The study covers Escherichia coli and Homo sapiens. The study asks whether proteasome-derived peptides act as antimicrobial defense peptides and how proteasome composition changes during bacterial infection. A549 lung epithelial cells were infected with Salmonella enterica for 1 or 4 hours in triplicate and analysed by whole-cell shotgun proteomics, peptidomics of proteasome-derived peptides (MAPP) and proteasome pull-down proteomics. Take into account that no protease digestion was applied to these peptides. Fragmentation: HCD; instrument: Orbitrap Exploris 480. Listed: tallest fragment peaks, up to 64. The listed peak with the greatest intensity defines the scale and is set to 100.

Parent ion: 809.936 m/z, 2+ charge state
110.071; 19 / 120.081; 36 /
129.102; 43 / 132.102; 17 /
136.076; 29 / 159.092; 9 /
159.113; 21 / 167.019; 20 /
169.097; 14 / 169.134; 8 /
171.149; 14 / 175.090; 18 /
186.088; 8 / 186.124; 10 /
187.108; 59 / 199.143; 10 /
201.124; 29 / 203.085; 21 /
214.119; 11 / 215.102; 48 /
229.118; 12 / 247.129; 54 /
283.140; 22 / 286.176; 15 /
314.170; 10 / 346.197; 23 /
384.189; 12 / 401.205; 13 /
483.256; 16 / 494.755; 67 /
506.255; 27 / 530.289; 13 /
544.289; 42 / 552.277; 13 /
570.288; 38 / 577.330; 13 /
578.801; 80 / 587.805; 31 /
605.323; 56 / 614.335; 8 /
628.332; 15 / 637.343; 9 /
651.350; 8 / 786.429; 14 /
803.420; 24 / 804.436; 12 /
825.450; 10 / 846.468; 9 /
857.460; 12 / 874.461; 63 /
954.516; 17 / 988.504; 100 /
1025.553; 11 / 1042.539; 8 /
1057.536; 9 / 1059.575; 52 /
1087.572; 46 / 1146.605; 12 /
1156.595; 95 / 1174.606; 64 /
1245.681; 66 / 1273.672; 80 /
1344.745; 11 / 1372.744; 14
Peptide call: MAFRVPTANVSVVDL [99%]
Molecular formula: C72H119N19O21S; Intensity explained: 82%; Cleavages seen: 11 of 14; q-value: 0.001; Protein's organism: Homo sapiens; Order taken from the database: M1-A2, F3-R4, P6-T7
Interpreted peaks:
* 120.081 = imm. F
* 132.102 = y1
* 159.113 = int. VS-CO
* 169.097 = int. VS-H2O
* 171.149 = int. VV-CO
* 175.090 = a2
* 186.088 = int. AN
* 186.124 = int. NV-CO
* 187.108 = int. VS
* 199.143 = int. VV
* 203.085 = b2
* 214.119 = int. NV
* 215.102 = int. VD
* 229.118 = y2-H2O
* 247.129 = y2
* 286.176 = int. VSV
* 314.170 = int. VVD
* 346.197 = y3
* 384.189 = int. PTAN
* 401.205 = int. SVVD
* 483.256 = int. PTANV
* 494.755 = b9^2
* 506.255 = b4
* 544.289 = b10^2
* 570.288 = int. PTANVS
* 577.330 = a5
* 578.801 = b11-H2O^2
* 587.805 = b11^2
* 605.323 = b5
* 628.332 = b12-H2O^2
* 637.343 = b12^2
* 803.420 = b7
* 846.468 = a8
* 874.461 = b8
* 988.504 = b9
* 1059.575 = a10
* 1087.572 = b10
* 1146.605 = a11
* 1156.595 = b11-H2O
* 1174.606 = b11
* 1245.681 = a12
* 1273.672 = b12
* 1344.745 = a13
* 1372.744 = b13